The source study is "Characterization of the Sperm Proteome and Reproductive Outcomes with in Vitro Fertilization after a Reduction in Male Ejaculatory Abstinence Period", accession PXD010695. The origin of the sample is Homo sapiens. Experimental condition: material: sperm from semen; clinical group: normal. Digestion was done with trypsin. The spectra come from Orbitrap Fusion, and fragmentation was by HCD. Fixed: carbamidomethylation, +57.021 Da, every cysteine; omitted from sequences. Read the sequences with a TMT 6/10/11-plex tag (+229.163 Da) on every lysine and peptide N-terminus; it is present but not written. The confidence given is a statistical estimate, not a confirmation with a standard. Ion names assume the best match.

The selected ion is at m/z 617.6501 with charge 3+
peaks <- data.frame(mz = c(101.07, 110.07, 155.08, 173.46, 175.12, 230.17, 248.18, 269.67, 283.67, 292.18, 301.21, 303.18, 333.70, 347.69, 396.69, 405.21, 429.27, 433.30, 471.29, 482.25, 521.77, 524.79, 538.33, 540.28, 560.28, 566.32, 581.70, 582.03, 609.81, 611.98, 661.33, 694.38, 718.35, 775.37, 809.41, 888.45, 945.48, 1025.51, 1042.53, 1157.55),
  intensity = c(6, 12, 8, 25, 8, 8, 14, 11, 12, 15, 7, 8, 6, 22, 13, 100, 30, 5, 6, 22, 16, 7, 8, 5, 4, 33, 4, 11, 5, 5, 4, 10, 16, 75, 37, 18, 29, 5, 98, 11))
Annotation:
imm Q	101.07
imm H	110.07
int PG	155.08
y1	175.12
whole tag	230.17
b3²⁺	283.67
b1	301.21
y3	303.18
b4²⁺	347.69
b5-NH3²⁺	396.69
b5²⁺	405.21
b2	429.27
b7²⁺	482.25
y11²⁺	521.77
a3	538.33
y5	560.28
b3	566.32
precursor-NH3³⁺	611.98
y6	661.33
b4	694.38
y7	718.35
y8	775.37
b5	809.41
y9	888.45
y10	945.48
y11-NH3	1025.51
y11	1042.53
y12	1157.55
Best hit: AQHQDPGLGGTQEGAR (99%)
Mods: only the fixed ones
Molecular formula: C73[13C]4H124N25[15N]O27
Mass error: +2.7 ppm
Backbone bonds with an ion: 13 of 15
Measured neutral mass: 1849.928 Da
Order not shown by the fragments: Q12-E13, G14-A15